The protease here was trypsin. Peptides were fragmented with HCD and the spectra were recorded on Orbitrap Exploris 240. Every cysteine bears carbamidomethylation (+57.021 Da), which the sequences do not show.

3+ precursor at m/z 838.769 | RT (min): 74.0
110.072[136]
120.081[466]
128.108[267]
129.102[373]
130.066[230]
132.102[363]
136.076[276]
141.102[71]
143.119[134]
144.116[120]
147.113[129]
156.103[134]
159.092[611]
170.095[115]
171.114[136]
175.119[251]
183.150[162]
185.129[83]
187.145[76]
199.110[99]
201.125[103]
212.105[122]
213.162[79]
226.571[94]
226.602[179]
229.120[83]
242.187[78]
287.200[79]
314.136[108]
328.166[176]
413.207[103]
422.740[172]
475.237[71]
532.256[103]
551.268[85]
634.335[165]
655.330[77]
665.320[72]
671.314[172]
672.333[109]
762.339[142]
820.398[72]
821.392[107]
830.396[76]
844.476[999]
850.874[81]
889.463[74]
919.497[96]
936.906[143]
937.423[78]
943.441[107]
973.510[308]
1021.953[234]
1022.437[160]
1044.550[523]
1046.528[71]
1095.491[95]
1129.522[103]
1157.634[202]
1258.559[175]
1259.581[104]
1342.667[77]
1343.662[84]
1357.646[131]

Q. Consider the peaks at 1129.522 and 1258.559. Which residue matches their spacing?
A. The peaks are 129.037 apart, matching glutamate (E) with residue mass 129.043.

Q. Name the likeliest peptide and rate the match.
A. LKEDLDDNWEVLAEPIQTVMR 90%

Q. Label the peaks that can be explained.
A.
- imm(W), 159.092
- y1, 175.119
- b2, 242.187
- y7 2+, 422.740
- y5, 634.335
- y7, 844.476
- b8, 943.441
- y8, 973.510
- y9, 1044.550
- b18-H2O 2+, 1046.528
- b9, 1129.522
- y10, 1157.634
- b10, 1258.559
- b11, 1357.646

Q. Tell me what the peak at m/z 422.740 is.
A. The ion observed at m/z 422.740 is y7 2+. It represents the last 7 residues (PIQTVMR), charge 2+.